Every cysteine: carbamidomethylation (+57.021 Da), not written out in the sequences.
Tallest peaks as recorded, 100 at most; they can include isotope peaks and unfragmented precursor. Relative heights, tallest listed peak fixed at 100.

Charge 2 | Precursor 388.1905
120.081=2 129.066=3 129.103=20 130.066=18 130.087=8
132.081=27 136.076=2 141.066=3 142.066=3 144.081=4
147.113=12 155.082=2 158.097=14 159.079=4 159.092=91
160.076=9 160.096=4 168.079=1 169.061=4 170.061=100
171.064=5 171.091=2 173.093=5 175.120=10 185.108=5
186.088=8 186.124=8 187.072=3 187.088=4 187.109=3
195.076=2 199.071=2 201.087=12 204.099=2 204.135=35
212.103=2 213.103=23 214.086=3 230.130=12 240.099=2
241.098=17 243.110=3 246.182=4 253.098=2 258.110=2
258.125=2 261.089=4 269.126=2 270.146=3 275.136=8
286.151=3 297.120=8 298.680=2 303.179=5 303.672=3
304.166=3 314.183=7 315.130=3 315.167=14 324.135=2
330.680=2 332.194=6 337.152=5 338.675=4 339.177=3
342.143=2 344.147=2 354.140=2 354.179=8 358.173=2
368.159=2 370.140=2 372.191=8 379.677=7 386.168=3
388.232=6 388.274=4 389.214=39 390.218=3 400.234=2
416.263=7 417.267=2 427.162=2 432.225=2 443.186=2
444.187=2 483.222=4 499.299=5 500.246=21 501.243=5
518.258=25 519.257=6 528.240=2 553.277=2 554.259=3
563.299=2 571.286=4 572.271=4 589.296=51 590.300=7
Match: WAEGQGK
Probability: 99%
Mods: none | Chemical formula: C34H50N10O11 | Theoretical neutral mass: 774.3661 Da | Intensity explained: 45% | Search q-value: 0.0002 | Protein: Nitric oxide reductase (fprA, Q9FDN7) | Protein's organism: Moorella thermoacetica
Peak annotations: 159.09: imm(W), 589.30: y6, 204.14: y2, 518.26: y5, 500.25: y5-H2O, 129.10: y1-H2O, 315.17: y3-NH3, 230.13: a2, 147.11: y1, 186.12: y2-H2O, 372.19: y4-NH3, 297.12: internal EGQ-H2O, 130.09: y1-NH3, 590.30: y6 iso1, 379.68: parent-NH3²⁺, 314.18: y3-H2O, 519.26: y5 iso1, 332.19: y3, 160.10: imm(W) iso1, 571.29: y6-H2O, 572.27: y6-NH3, 386.17: internal AEGQ, 315.13: internal EGQ, 187.11: y2-NH3, 243.11: internal GQG, 444.19: b4, 258.13: b2, 240.10: internal AEG-H2O, 258.11: internal AEG

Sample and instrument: The analysed material came from Moorella thermoacetica ATCC 39073. The peptides come from proteins digested with trypsin. For these measurements the instrument was Orbitrap Fusion Lumos and fragmentation was done by HCD.